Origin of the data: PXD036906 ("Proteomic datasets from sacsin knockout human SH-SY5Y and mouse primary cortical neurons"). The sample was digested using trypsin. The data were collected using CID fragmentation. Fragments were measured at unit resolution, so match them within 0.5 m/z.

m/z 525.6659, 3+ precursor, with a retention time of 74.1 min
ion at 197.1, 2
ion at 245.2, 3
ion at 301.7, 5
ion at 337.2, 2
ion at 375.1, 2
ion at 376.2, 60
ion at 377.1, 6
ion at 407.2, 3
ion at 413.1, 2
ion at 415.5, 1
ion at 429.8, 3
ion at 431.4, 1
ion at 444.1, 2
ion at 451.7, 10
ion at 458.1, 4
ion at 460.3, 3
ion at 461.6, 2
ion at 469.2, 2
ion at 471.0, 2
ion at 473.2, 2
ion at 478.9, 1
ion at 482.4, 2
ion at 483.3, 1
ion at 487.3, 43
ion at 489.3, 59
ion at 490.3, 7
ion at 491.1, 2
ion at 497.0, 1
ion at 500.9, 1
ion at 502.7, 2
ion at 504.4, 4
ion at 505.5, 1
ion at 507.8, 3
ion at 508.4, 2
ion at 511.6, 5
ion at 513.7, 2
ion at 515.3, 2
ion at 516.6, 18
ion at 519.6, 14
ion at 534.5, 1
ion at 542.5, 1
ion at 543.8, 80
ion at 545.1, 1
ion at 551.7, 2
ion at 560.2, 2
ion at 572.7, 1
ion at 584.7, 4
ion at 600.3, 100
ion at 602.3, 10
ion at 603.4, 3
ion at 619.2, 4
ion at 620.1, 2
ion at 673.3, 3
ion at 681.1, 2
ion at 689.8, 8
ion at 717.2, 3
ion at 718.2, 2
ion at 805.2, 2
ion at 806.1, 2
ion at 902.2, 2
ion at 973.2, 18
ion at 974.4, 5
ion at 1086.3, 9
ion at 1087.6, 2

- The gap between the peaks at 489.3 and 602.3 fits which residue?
  Difference 113.0, in line with leucine or isoleucine (L/I) (residue mass 113.1).

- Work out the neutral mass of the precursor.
  The value is 1573.976 Da, the product of (m/z − 1.00728) and 3.

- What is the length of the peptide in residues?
  Residue count: 11.

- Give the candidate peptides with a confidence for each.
  TIFQRVLDILK[TMT6plex]
Estimated confidence: 0.99

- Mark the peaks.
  {"245.2": "y2²⁺", "301.7": "y3²⁺", "376.2": "y1", "377.1": "y1 13C", "429.8": "b7²⁺", "473.2": "b4-NH3", "487.3": "b8²⁺", "489.3": "y2", "519.6": "precursor-H2O³⁺", "543.8": "b9²⁺ or y7²⁺", "600.3": "b10²⁺", "602.3": "y3", "603.4": "y3 13C", "681.1": "y9²⁺", "717.2": "y4", "718.2": "y4 13C", "973.2": "b8", "974.4": "b8 13C", "1086.3": "b9"}

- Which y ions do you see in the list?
  y1, y2, y3, y4 and y9.

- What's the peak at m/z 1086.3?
  The peak at m/z 1086.3 comes from b9, that is, the first 9 residues (TIFQRVLDI), charge 1+.

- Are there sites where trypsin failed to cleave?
  Missed after R5; count 1.

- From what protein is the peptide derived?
  Ataxin-10 (Atxn10, P28658), residues 45 to 55.